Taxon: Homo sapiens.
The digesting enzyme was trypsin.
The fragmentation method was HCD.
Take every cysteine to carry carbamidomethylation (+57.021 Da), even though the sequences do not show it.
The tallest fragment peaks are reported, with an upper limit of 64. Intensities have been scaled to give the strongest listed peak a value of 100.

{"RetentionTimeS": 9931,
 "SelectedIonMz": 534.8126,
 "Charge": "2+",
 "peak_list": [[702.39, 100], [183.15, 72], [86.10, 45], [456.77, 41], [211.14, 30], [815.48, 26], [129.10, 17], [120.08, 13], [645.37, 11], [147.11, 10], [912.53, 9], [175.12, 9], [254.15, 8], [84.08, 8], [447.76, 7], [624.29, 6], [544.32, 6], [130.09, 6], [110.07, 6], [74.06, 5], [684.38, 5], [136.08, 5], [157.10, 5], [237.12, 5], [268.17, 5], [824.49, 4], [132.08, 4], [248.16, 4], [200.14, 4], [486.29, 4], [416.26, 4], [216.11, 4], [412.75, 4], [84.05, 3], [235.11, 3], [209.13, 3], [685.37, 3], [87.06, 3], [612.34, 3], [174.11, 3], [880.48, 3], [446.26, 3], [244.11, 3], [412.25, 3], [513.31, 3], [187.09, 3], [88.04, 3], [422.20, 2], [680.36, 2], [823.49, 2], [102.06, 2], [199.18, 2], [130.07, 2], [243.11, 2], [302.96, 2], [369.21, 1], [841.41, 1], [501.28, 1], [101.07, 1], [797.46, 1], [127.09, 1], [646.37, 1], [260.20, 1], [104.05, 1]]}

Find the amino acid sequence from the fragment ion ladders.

Given a precursor m/z of 534.8126 and a charge of 2+, the neutral mass equals 1067.611 Da.

Series: y; read from: C-terminus; start: water plus a proton (19.018):
y1 175.12: +156.10 = R
y3 416.26: +241.14 = a gap that could be L/I + Q
y4 544.32: +128.06 = Q
y5 645.37: +101.05 = T
y6 702.39: +57.02 = G
y7 815.48: +113.09 = L/I
y8 912.53: +97.05 = P
Remaining mass between the last y ion and MH+: 156.09 = a gap that could be R, or G + V

b ions: N-terminus first, starting mass one proton (1.007):
b(n) 157.10: +156.09 = a gap that could be R, or G + V
b(n) 254.15: +97.05 = P

Partial sequence: [156.09 Da]PLGTQ[241.14 Da]R. I and L are not distinguished.

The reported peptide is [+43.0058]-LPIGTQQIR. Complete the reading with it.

The gap of 156.09 is [+43.0058]-L, calculated 156.090.
The gap of 241.14 is QI, calculated 241.143.
The peptide's calculated mass is 1067.609 Da.

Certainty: 99%
Annotated peaks: [(74.06, "immonium T"), (84.05, "immonium Q-NH3"), (86.10, "immonium L/I"), (101.07, "immonium Q"), (129.10, "a1"), (157.10, "b1"), (175.12, "y1"), (183.15, "internal PI-CO"), (211.14, "internal PI"), (254.15, "b2"), (268.17, "internal PIG"), (369.21, "internal PIGT"), (416.26, "y3"), (447.76, "y8-H2O++"), (456.77, "y8++"), (544.32, "y4"), (645.37, "y5"), (684.38, "y6-H2O"), (685.37, "y6-NH3"), (702.39, "y6"), (797.46, "y7-H2O"), (815.48, "y7"), (912.53, "y8")]